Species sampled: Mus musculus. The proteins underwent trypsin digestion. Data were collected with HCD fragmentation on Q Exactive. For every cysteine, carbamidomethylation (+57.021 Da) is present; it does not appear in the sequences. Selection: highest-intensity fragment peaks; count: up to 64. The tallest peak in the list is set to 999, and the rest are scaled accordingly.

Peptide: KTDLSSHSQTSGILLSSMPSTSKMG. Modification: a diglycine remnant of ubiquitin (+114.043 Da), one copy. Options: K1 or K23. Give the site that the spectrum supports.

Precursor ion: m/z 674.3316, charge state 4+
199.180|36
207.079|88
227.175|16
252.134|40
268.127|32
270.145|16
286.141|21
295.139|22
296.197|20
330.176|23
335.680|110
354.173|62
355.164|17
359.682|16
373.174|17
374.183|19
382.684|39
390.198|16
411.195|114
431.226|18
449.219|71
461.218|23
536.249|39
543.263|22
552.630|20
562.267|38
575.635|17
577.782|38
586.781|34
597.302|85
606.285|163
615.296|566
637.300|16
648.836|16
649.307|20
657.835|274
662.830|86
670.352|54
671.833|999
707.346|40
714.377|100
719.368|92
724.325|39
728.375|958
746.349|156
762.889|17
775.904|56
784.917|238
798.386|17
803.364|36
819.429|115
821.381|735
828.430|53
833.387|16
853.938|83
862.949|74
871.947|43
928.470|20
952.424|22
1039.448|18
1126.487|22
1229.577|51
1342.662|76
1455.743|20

When tested against b13^2+ at 671.833, b14^2+ at 728.375 and y7 at 821.381, the placement at K23 holds and the placement at K1 does not. The modification is on K23: KTDLSSHSQTSGILLSSMPSTSK(+114.04)MG.

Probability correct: 99%
Fragment matches:
- 199.180: int. IL-CO
- 207.079: y2
- 227.175: int. IL
- 286.141: b8^3+
- 330.176: int. SK(+114.04)
- 373.174: int. PSTS
- 374.183: int. K(+114.04)M
- 411.195: y7^2+
- 431.226: int. TSK(+114.04)
- 449.219: y3
- 461.218: int. SK(+114.04)M
- 536.249: y4
- 543.263: b10^2+
- 552.630: b16^3+
- 562.267: int. TSK(+114.04)M
- 577.782: b11-H2O^2+
- 586.781: b11^2+
- 606.285: b12-H2O^2+
- 615.296: b12^2+
- 637.300: y5
- 662.830: b13-H2O^2+
- 671.833: b13^2+
- 719.368: b14-H2O^2+
- 724.325: y6
- 728.375: b14^2+
- 746.349: y21^3+
- 775.904: b15-H2O^2+
- 784.917: b15^2+
- 803.364: y7-H2O
- 819.429: b16-H2O^2+
- 821.381: y7
- 828.430: b16^2+
- 862.949: b17-H2O^2+
- 871.947: b17^2+
- 928.470: b18-H2O^2+
- 952.424: y8
- 1039.448: y9
- 1126.487: y10
- 1229.577: b12
- 1342.662: b13
- 1455.743: b14